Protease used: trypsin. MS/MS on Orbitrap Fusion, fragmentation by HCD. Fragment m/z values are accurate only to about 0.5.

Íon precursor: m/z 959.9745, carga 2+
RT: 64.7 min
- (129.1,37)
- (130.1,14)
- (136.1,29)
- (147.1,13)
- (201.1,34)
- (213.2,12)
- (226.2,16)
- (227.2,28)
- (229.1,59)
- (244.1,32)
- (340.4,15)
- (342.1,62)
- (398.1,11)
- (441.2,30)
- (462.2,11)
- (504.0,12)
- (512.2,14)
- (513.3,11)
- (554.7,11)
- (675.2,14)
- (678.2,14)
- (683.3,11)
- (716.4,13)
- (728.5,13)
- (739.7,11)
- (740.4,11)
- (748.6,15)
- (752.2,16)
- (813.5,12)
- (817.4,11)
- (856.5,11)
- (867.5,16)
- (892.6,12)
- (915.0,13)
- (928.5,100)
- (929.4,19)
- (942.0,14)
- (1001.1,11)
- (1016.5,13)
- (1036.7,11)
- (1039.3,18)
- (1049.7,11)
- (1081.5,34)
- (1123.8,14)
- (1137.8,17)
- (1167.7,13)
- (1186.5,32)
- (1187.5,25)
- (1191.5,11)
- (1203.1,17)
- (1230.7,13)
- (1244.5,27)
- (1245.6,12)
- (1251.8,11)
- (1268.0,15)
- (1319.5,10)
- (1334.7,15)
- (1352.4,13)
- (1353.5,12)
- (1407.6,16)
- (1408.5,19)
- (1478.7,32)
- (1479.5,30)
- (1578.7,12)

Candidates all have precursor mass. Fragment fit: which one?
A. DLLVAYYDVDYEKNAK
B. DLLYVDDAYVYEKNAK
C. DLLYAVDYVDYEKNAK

The answer is DLLVAYYDVDYEKNAK, option A. The b and y ion matches total 14 for A, 5 for B and 8 for C.

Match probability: 0.99
Fragment annotation: 342.1 = b(3); 229.1 = b(2); 129.1 = y(1)-H2O; 1081.5 = y(9); 201.1 = a(2); 1478.7 = y(12); 1479.5 = y(12)+i; 441.2 = b(4); 136.1 = imm Y; 1244.5 = y(10); 1407.6 = y(11); 867.5 = y(7); 675.2 = b(6); 512.2 = b(5); 147.1 = y(1); 1245.6 = y(10)+i